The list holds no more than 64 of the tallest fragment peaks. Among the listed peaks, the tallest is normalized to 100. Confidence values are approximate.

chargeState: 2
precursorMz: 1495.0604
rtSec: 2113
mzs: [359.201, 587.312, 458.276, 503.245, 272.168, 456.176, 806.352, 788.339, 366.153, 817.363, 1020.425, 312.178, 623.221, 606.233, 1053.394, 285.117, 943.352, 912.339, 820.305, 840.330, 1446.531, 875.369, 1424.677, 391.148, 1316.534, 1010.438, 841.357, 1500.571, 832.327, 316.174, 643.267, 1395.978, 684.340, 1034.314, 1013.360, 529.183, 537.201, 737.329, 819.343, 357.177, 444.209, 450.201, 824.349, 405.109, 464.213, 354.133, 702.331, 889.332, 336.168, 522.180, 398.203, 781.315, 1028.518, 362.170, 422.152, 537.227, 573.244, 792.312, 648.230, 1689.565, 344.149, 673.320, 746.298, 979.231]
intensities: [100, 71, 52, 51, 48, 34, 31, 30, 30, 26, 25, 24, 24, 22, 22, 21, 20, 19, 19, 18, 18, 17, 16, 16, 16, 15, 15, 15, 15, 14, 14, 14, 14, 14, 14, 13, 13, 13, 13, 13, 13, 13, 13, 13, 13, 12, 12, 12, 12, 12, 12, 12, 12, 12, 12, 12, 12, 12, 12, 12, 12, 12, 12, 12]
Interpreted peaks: 272.168 y2, 359.201 y3, 458.276 y4, 587.312 y5, 702.331 y6, 817.363 y7, 503.245 b5, 806.352 b8, 684.340 y6-H2O, 1053.394 y9-H3PO4, 398.203 b4-H2O, 573.244 b6-NH3, 673.320 b7-H2O, 788.339 b8-H2O, 875.369 b9-H2O
Best candidate: SISQSSTDSYSSAASYTDS[Phospho]S[Phospho]DDEVSPR (confidence 25%); or SISQSSTDSYSSAAS[Phospho]YTDSS[Phospho]DDEVSPR (confidence 10%); or SISQSSTDSYSSAAS[Phospho]YTDS[Phospho]SDDEVSPR (confidence 5%); or SISQSSTDSYSSAASYT[Phospho]DSS[Phospho]DDEVSPR (confidence 5%)
Positional isomers that this scan does not fully resolve.

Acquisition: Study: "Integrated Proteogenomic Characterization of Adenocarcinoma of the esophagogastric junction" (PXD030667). This sample is of Homo sapiens origin. Protein digestion was performed with trypsin. Spectra were acquired on autoflex.